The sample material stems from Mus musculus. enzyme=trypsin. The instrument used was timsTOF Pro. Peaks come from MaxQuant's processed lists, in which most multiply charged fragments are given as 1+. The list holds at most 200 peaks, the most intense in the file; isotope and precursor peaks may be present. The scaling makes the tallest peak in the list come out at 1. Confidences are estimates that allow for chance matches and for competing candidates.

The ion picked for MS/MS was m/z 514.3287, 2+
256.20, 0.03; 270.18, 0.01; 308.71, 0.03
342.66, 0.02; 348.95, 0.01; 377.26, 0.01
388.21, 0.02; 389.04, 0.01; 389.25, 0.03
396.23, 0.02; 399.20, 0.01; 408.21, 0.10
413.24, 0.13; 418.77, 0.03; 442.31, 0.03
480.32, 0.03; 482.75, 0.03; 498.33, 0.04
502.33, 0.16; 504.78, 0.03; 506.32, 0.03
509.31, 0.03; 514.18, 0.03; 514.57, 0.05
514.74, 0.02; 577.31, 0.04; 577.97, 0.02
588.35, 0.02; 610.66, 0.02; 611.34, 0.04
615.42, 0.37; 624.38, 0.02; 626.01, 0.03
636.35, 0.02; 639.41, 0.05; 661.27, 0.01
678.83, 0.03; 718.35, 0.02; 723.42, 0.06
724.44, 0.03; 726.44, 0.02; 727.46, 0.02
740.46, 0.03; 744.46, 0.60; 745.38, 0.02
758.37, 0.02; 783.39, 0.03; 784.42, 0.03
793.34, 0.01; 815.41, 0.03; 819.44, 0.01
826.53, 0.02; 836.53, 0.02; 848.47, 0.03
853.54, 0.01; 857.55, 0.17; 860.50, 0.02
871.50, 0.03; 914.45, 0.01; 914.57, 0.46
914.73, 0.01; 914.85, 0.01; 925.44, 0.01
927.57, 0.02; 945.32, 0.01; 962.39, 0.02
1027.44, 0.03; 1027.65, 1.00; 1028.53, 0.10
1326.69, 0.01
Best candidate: IGIEIIK(hib)R
Conf.: probable, 90%
PTMs: hydroxyisobutyrylation on K7; Formula: C47H86N12O13; Cleavages seen: 7 of 7; From protein: 60 kDa heat shock protein, mitochondrial (Hspd1, P63038); Species: Mus musculus; Observed mass: 1026.643 Da; Order not shown by the fragments: none
Marked peaks:
mz,ion
1027.65,p
744.46,y5
914.57,y7
615.42,y4
857.55,y6
502.33,y3
413.24,b4
639.41,b6
389.25,y2
256.20,a3
418.77,b7-NH3++
853.54,b7